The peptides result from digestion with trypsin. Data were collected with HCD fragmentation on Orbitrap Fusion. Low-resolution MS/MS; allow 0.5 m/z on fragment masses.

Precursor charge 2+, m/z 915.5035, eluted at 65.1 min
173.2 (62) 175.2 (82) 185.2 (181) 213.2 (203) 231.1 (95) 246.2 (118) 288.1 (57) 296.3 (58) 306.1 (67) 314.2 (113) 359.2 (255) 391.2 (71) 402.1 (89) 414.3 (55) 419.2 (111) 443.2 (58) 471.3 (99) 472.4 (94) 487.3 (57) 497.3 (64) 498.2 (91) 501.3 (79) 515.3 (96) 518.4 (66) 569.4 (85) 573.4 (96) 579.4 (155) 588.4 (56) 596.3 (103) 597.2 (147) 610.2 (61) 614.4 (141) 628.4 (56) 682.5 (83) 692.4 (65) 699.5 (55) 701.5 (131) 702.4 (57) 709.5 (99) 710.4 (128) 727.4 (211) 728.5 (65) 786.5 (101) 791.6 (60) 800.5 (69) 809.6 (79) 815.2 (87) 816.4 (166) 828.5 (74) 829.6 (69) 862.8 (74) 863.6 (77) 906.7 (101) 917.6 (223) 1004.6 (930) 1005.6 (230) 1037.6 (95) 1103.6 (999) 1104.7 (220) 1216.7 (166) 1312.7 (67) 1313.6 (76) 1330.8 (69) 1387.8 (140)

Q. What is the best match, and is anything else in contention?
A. LVTEGNIVSTDQTILAR - 99%

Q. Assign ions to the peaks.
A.
y1: 175.2
a2: 185.2
b2: 213.2
y2: 246.2
b3-H2O: 296.3
b3: 314.2
y3: 359.2
b4: 443.2
y4: 472.4
y5: 573.4
b6-H2O: 596.3
b6-NH3: 597.2
b6: 614.4
a7: 699.5
y6: 701.5
y6 isotope: 702.4
b7-H2O: 709.5
b7-NH3: 710.4
b7: 727.4
b7 isotope: 728.5
y15-H2O++: 800.5
y7: 816.4
parent-H2O++: 906.7
y8: 917.6
y9: 1004.6
y9 isotope: 1005.6
y10: 1103.6
y10 isotope: 1104.7
y11: 1216.7
y12-H2O: 1312.7
y13: 1387.8

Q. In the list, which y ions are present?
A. y1, y2, y3, y4, y5, y6, y7, y8, y9, y10, y11 and y13.

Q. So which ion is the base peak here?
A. m/z 1103.6 is y10: the last 10 residues (VSTDQTILAR), charge 1+.

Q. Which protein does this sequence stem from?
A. RND efflux transporter, MFP subunit (TK0001_0802, A0A1P8QN76), residues 185 to 201 (other genes whose proteins hold it: 2).